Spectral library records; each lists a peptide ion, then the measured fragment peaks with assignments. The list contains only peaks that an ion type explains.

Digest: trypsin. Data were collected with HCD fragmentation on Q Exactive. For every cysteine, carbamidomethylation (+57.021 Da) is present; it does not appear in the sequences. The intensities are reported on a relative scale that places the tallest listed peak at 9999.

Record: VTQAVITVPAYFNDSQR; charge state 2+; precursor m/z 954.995
<peaks>
* 136.076 = 266 [imm(Y)]
* 171.113 = 345 [int(AV)]
* 175.119 = 938 [y1]
* 183.113 = 547 [b2-H2O]
* 187.145 = 295 [int(IT-CO)]
* 197.128 = 451 [int(VP)]
* 200.102 = 681 [int(QA)]
* 201.124 = 549 [b2]
* 212.102 = 275 [int(TQ-H2O)]
* 215.140 = 482 [int(IT)]
* 230.114 = 1189 [int(TQ)]
* 268.166 = 438 [int(VPA)]
* 299.171 = 887 [int(QAV)]
* 301.150 = 1616 [int(TQA)]
* 311.171 = 1213 [b3-H2O]
* 329.182 = 869 [b3]
* 372.225 = 582 [a4]
* 382.211 = 683 [b4-H2O]
* 383.190 = 305 [b4-NH3]
* 390.210 = 1745 [y3]
* 400.219 = 3642 [b4]
* 481.277 = 734 [b5-H2O]
* 482.266 = 383 [b5-NH3]
* 499.290 = 1492 [b5]
* 612.371 = 310 [b6]
* 695.406 = 671 [b7-H2O]
* 929.408 = 323 [y7]
* 1080.479 = 496 [y9-NH3]
* 1097.501 = 9999 [y9]
* 1196.569 = 1407 [y10]
* 1297.623 = 2920 [y11]
* 1410.701 = 2607 [y12]
* 1509.779 = 379 [y13]
</peaks>
Estimated confidence: 0.99

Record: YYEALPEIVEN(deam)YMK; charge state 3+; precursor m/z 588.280
<peaks>
* 129.102 = 2729 [y1-H2O]
* 130.086 = 1178 [y1-NH3]
* 136.076 = 9999 [imm(Y)]
* 147.112 = 1557 [y1]
* 278.154 = 2292 [y2]
* 299.139 = 2861 [a2]
* 327.134 = 2536 [b2]
* 340.189 = 1344 [int(LPE)]
* 344.145 = 1201 [int(VEN(deam))]
* 364.151 = 2776 [int(YEA)]
* 441.222 = 1806 [y3]
* 456.179 = 1280 [b3]
* 527.214 = 3178 [b4]
* 556.241 = 2012 [y4]
* 640.302 = 2167 [b5]
* 685.289 = 3398 [y5]
* 784.359 = 2304 [y6]
* 897.429 = 1899 [y7]
</peaks>
Estimated confidence: 0.98

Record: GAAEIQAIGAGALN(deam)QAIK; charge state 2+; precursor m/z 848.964
<peaks>
* 129.066 = 1972 [b2]
* 129.102 = 2700 [y1-H2O]
* 130.086 = 1944 [y1-NH3]
* 147.113 = 2893 [y1]
* 186.088 = 1291 [int(GAG)]
* 200.103 = 6069 [b3]
* 201.087 = 4340 [int(AE)]
* 242.150 = 2602 [int(IQ)]
* 244.092 = 1506 [int(N(deam)Q)]
* 257.125 = 1005 [int(GAGA)]
* 260.198 = 1564 [y2]
* 301.151 = 1241 [a4]
* 311.134 = 1213 [b4-H2O]
* 313.187 = 3984 [int(IQA)]
* 315.130 = 3169 [int(N(deam)QA)]
* 329.145 = 4597 [b4]
* 331.234 = 2159 [y3]
* 424.222 = 2954 [b5-H2O]
* 428.215 = 1466 [int(ALN(deam)Q)]
* 441.283 = 1354 [y4-H2O]
* 459.292 = 7416 [y4]
* 552.278 = 1820 [b6-H2O]
* 570.286 = 1278 [b6]
* 574.322 = 5776 [y5]
* 624.306 = 1202 [b7-NH3]
* 641.326 = 2722 [b7]
* 687.400 = 2071 [y6]
* 758.440 = 1014 [y7]
* 815.458 = 2673 [y8]
* 886.502 = 1402 [y9]
* 943.519 = 9999 [y10]
* 1056.596 = 4406 [y11]
* 1127.641 = 2795 [y12]
* 1238.678 = 2658 [y13-NH3]
* 1255.712 = 1142 [y13]
</peaks>
Estimated confidence: 0.99